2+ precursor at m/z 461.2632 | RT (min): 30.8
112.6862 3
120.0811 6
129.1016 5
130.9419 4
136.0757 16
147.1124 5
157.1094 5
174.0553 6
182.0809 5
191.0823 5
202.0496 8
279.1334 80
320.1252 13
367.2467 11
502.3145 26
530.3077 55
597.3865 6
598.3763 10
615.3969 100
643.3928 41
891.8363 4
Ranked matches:
#1 RPLYIPY | 95%
Mods: none; Formula: C46H68N10O10; Calculated monoisotopic mass: 920.5120 Da; Precursor error: -0.2 ppm; Matched intensity: 81%; Bonds covered: 4 of 6; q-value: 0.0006; Organism: Vibrio anguillarum; Termini: one end was not made by the enzyme
Ions assigned:
112.6862 3 none
120.0811 6 none
129.1016 5 none
130.9419 4 none
136.0757 16 Imm-Y
147.1124 5 none
157.1094 5 none
174.0553 6 none
182.0809 5 y_1
191.0823 5 none
202.0496 8 none
279.1334 80 y_2
320.1252 13 none
367.2467 11 b_3
502.3145 26 a_4
530.3077 55 b_4
597.3865 6 none
598.3763 10 none
615.3969 100 a_5
643.3928 41 b_5
891.8363 4 none

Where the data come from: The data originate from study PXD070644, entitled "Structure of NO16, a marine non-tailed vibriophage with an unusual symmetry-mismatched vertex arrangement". Organisms in this study: Vibrio anguillarum and Elsinorevirus NO16. Proteins were digested with trypsin. The measurements used Orbitrap Exploris 240 as the mass spectrometer and HCD for fragmentation.